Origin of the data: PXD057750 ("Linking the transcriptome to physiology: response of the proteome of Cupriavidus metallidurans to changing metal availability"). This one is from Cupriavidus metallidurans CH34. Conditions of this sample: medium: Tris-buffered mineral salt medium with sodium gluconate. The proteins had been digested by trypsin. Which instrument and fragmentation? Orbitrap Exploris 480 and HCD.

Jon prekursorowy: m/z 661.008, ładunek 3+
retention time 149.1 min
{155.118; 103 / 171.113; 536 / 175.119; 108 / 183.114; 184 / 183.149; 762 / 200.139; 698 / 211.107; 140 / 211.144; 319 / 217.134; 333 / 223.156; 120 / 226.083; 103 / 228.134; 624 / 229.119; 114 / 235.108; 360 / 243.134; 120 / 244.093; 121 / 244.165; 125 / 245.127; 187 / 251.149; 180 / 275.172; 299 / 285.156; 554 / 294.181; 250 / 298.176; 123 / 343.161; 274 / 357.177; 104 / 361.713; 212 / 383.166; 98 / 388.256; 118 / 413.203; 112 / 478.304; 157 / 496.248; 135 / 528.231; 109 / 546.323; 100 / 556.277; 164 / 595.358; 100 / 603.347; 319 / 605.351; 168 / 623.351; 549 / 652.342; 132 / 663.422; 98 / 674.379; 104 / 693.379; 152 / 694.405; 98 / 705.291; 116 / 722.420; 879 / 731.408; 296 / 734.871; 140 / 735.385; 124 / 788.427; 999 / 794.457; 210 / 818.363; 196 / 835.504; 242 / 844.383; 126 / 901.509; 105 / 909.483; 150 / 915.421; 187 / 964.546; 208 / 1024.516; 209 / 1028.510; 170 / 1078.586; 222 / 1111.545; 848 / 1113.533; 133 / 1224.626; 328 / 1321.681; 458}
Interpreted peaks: 294.181 = y2+ +FK | 478.304 = y4+ +AL | 663.422 = y5+ +K(+57.02) | 794.457 = y6+ +M | 909.483 = y7+ +D | 1024.516 = y8+ +D | 1111.545 = y9+ +S | 556.277 = y9++ | 1224.626 = y10+ +L | 1321.681 = y11+ +P | 734.871 = y12++ +F | 171.113 = b2+ +GL | 285.156 = b3+ +N | 652.342 = y11-H2O++ | 298.176 = internal-PLS | 343.161 = internal-NLD | 413.203 = internal-PLSD | 528.231 = internal-PLSDD
Proposed sequence: GLNLDFPLSDDMK(+57.02)ALFK (prob. 90%)
Modified residues: carbamidomethylation on K13
Explained intensity: 30%
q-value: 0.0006
Protein: Glutamate and aspartate transporter subunit periplasmic-binding component of ABC superfamily (gltI, Q1LRE1)
Position in protein: 275-291
Organism: Cupriavidus metallidurans
Stretches of unproven order: G1-L2, L4-D5, A14-L15, F16-K17